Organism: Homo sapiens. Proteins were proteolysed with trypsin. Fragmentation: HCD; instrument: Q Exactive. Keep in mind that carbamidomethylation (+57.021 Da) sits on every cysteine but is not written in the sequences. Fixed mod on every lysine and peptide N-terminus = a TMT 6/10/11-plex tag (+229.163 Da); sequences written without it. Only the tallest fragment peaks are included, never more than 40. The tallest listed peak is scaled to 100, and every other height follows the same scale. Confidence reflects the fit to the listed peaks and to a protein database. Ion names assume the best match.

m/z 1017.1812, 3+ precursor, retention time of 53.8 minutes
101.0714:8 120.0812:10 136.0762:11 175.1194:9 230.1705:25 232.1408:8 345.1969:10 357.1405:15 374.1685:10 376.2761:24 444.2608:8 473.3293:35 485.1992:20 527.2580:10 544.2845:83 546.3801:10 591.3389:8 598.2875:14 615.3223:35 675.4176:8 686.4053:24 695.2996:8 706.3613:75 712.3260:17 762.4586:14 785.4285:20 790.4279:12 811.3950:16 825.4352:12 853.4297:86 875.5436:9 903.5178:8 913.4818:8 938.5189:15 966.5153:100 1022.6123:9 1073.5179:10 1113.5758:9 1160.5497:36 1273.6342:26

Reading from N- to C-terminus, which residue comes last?
That is arginine (R).

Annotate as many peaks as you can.
175.1194 y_1 +R; 232.1408 y_2 +G; 544.2845 y_5 +PSQ; 615.3223 y_6 +A; 785.4285 y_8 +GL; 913.4818 y_9 +Q; 1073.5179 y_10 +C; 1160.5497 y_11 +S; 1273.6342 y_12 +I; 345.1969 b_1 +D; 591.3389 b_3 +VF; 706.3613 b_4 +D; 853.4297 b_5 +F; 966.5153 b_6 +I; 527.2580 y_5-NH3; 825.4352 a_5; 938.5189 a_6; 357.1405 PGSD internal; 485.1992 PGSDQ internal; 598.2875 PGSDQL internal; 101.0714 imm. Q; 120.0812 imm. F; 230.1705 whole tag

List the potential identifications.
DVFDFIPGSDQLNVISCQGLAPSQGR (0.99)

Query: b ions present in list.
b1, b3, b4, b5 and b6.